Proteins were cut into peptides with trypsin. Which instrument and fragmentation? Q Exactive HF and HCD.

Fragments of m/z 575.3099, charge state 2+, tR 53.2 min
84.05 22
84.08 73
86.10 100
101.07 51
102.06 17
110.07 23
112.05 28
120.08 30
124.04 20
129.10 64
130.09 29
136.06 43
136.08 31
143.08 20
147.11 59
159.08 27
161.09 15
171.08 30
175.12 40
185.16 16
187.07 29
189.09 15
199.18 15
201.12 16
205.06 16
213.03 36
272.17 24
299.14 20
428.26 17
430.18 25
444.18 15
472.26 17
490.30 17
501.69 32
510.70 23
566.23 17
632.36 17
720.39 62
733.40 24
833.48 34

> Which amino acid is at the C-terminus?
Arginine, symbol R.

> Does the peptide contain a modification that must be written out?
No, none.

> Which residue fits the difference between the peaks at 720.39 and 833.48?
The spacing comes out at 113.09. That corresponds to leucine or isoleucine (L/I), residue mass 113.08.

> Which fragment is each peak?
175.12: y1; 490.30: y4; 720.39: y6; 833.48: y7; 189.09: b2; 472.26: y8-H2O++; 171.08: b2-H2O; 299.14: b3-H2O; 161.09: a2; 84.05: Imm-E-H2O; 86.10: Imm-L/I; 101.07: Imm-Q; 102.06: Imm-E

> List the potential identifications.
STQITETITR, 0.99

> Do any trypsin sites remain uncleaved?
Count: 0.